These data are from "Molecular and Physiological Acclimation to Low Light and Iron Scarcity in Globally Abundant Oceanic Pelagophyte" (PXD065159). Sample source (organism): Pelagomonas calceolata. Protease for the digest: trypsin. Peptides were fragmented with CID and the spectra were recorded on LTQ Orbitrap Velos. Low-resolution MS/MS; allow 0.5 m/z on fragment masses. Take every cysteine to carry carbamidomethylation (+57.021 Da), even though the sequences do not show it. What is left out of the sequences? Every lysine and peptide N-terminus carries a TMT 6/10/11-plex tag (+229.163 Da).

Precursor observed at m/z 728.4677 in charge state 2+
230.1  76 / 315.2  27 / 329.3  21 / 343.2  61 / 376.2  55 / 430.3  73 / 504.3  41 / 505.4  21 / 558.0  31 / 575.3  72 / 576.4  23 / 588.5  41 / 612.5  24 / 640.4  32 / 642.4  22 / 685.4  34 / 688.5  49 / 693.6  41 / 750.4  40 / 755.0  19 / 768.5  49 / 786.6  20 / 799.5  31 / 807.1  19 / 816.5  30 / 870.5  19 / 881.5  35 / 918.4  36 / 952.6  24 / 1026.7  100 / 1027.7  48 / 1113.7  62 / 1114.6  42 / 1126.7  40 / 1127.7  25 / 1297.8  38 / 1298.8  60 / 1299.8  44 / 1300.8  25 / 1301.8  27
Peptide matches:
#1 LSPLQLAQK (99%)
Formula: C61[13C]8H120N14[15N]2O17; Theoretical neutral mass: 1454.9226 Da; Share of listed intensity explained: 54%; Cleavages seen: 7 of 8; Taxon: Pelagomonas calceolata
Labelled peaks:
y7	1026.7
b2	430.3
y3	575.3
y8	1113.7
b1	343.2
y1	376.2
b5	768.5
y4	688.5
y7+i	1027.7
y8+i	1114.6
y2	504.3
b6	881.5
b4	640.4
y5	816.5
a1	315.2
a4	612.5
b7	952.6
y3+i	576.4